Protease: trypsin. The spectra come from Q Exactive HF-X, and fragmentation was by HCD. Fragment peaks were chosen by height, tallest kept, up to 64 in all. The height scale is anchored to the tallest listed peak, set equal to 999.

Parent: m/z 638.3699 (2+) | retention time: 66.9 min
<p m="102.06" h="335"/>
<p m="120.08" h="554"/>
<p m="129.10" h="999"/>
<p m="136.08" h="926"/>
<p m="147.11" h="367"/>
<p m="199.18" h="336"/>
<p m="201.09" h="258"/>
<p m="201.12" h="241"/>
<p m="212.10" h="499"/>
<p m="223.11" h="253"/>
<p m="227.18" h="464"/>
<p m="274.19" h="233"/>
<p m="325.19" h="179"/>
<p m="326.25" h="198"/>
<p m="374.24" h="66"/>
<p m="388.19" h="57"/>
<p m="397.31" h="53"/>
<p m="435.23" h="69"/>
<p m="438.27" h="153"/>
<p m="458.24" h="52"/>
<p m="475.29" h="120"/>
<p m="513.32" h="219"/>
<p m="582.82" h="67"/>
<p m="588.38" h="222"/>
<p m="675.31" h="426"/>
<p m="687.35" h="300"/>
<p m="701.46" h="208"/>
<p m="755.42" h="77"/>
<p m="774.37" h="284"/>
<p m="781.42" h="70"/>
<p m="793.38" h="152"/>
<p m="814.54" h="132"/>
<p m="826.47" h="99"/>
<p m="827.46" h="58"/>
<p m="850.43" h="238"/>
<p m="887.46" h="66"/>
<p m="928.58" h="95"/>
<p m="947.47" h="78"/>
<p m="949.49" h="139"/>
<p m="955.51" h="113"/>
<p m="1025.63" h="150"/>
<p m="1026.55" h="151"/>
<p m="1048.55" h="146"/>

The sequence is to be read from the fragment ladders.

The precursor at m/z 638.3699, charge 2+, has a neutral mass of 1274.725 Da.

For the y series, read from the C-terminus and start from water plus a proton (19.018):
y1 147.11: +128.09 = K
y3 374.24: +227.13 = tentatively A + R, or L/I + N, or Q + V, order unknown
y4 475.29: +101.05 = T
y5 588.38: +113.09 = L/I
y6 701.46: +113.08 = L/I
y7 814.54: +113.08 = L/I
y8 928.58: +114.04 = N
y9 1025.63: +97.05 = P
Gap from the last y ion to MH+: 250.10 = tentatively S + Y, order unknown

That gives (250.10 Da)PNLLLT(227.13 Da)K; these steps do not settle the rest. L stands for leucine or isoleucine, which have the same mass.

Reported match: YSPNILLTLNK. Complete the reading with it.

YS weighs 250.095, for the gap of 250.10.
LN weighs 227.127, for the gap of 227.13.
Its calculated mass is 1274.723 Da, and the precursor gives 1274.725.

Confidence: high
Explained peaks: 129.10 -> y_1-H2O; 136.08 -> Imm-Y; 147.11 -> y_1; 223.11 -> a_2; 325.19 -> int PNI; 374.24 -> y_3; 438.27 -> int PNIL; 475.29 -> y_4; 513.32 -> y_9(2+); 588.38 -> y_5; 701.46 -> y_6; 814.54 -> y_7; 928.58 -> y_8; 1025.63 -> y_9